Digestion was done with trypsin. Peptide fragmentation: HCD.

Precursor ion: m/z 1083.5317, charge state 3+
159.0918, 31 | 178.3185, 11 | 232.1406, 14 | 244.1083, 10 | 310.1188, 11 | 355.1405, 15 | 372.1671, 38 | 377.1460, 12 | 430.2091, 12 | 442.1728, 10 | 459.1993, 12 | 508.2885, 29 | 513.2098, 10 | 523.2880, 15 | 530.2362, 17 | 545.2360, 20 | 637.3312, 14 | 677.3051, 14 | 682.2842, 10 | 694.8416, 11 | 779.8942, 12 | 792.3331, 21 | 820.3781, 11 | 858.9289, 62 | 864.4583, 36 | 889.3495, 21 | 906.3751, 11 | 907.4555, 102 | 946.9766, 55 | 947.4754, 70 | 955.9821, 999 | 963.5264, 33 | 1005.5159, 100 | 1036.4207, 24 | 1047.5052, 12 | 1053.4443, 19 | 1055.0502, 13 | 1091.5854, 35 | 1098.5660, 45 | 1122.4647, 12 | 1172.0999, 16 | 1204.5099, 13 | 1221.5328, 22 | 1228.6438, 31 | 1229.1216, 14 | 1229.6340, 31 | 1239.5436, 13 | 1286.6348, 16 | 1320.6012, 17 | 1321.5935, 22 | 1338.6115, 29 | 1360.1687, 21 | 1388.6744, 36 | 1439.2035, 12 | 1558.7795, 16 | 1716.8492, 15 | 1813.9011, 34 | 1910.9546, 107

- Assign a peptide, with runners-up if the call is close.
  WGQSAFDNFSVVPPGTGIC[Carbamidomethyl]HQVNLEYLGR - good, 90%

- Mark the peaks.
  232.1406 = y2, 508.2885 = y4, 637.3312 = y5, 864.4583 = y7, 963.5264 = y8, 1091.5854 = y9, 1228.6438 = y10, 1388.6744 = y11, 694.8416 = y11²⁺, 1558.7795 = y13, 779.8942 = y13²⁺, 1716.8492 = y15, 858.9289 = y15²⁺, 1813.9011 = y16, 907.4555 = y16²⁺, 1910.9546 = y17, 955.9821 = y17²⁺, 1005.5159 = y18²⁺, 1055.0502 = y19²⁺, 1098.5660 = y20²⁺, 1172.0999 = y21²⁺, 1229.1216 = y22²⁺, 1286.6348 = y23²⁺, 1360.1687 = y24²⁺, 1439.2035 = y26²⁺, 244.1083 = b2, 372.1671 = b3, 459.1993 = b4, 530.2362 = b5, 677.3051 = b6, 792.3331 = b7, 906.3751 = b8, 1053.4443 = b9, 1239.5436 = b11, 1338.6115 = b12, 946.9766 = y17-H2O²⁺, 947.4754 = y17-NH3²⁺, 355.1405 = b3-NH3, 442.1728 = b4-NH3, 513.2098 = b5-NH3, 889.3495 = b8-NH3, 1036.4207 = b9-NH3, 1122.4647 = b10-H2O, 1221.5328 = b11-H2O, 1320.6012 = b12-H2O, 1321.5935 = b12-NH3, 377.1460 = internal FDN, 523.2880 = internal PPGTGI, 159.0918 = Imm-W, 1229.6340 = y22²⁺+i

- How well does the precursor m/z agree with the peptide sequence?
  The calculated value is m/z 1083.5242, and the resulting error is +6.9 ppm.

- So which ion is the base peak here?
  m/z 955.9821 represents y17²⁺, namely the last 17 residues (PPGTGICHQVNLEYLGR), charge 2+.